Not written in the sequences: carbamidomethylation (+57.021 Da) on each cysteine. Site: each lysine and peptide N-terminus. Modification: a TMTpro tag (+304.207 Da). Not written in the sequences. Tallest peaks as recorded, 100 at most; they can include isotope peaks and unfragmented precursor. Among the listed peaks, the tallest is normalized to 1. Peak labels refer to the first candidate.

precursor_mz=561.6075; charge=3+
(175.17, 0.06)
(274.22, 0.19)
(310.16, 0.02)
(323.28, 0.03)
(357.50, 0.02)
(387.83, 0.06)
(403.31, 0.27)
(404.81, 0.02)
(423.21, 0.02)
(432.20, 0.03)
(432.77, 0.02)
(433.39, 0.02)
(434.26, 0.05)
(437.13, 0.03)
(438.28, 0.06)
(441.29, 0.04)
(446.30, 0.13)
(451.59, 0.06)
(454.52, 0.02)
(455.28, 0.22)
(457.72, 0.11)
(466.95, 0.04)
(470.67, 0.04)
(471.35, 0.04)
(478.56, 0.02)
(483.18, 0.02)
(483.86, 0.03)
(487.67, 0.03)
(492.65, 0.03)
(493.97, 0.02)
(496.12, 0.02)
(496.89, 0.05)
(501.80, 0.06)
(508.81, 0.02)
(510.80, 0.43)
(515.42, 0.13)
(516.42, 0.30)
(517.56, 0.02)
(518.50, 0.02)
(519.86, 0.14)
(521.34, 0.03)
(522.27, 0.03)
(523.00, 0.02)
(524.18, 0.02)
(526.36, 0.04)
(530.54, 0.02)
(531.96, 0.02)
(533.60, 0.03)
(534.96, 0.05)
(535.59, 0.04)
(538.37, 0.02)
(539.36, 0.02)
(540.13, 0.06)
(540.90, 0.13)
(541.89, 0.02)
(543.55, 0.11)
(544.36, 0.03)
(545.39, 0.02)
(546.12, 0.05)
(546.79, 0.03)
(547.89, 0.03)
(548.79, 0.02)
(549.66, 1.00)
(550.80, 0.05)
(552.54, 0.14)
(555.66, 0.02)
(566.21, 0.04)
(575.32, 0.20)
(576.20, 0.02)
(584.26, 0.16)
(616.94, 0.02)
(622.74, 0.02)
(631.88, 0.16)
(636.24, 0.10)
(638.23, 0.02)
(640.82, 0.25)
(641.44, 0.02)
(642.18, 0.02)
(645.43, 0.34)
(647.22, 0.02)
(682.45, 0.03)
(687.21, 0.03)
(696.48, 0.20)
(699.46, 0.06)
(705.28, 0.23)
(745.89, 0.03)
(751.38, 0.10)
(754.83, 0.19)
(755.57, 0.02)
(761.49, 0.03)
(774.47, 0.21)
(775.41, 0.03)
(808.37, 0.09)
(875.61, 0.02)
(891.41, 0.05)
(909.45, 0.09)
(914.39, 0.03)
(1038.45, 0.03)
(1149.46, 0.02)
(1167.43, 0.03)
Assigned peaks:
m/z 510.80: b7-H2O²⁺
m/z 645.43: y5
m/z 516.42: y4
m/z 403.31: y3
m/z 640.82: b9²⁺
m/z 705.28: b10²⁺
m/z 455.28: b6²⁺
m/z 774.47: y6
m/z 575.32: b8-H2O²⁺
m/z 696.48: b10-H2O²⁺
m/z 754.83: b11²⁺
m/z 274.22: y2
m/z 631.88: b9-H2O²⁺
m/z 584.26: b8²⁺
m/z 519.86: b7²⁺
m/z 446.30: b6-H2O²⁺
m/z 515.42: y9-H2O²⁺
m/z 457.72: y8-H2O²⁺
m/z 636.24: b3
m/z 751.38: b4
m/z 808.37: b5
m/z 909.45: b6
m/z 387.83: y6²⁺
m/z 438.28: y7²⁺
m/z 175.17: y1
m/z 891.41: b6-H2O
m/z 434.26: b1
m/z 466.95: y8²⁺
m/z 775.41: y6 iso1
m/z 1038.45: b7
m/z 521.34: b2
m/z 517.56: y4 iso1
Putative IDs:
  ESDDGTEELEVR (prob. 0.99)
Modifications: only the fixed ones | Chemical formula: C62[13C]7H112N16[15N]2O30 | Explained intensity: 59% | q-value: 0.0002 | Source protein: Gephyrin (Gphn, Q8BUV3) | Organism: Mus musculus | Measured neutral mass: 1681.801 Da | Order taken from the database: none

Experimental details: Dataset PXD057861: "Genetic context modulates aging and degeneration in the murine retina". The sample was prepared from Mus musculus. Half retinas extracted in methanol:acetonitrile:water, protein pellets resolubilized, reduced, alkylated, trypsin digested, C18 cleaned, TMTpro 16-plex labelled with pooled carrier; nanoLC 180 min on Orbitrap Eclipse with FAIMS, SPS MS3 real-time search, positive mode. Protease: trypsin. Acquisition details: instrument Orbitrap Eclipse, fragmentation CID. Fragment m/z values are accurate only to about 0.5.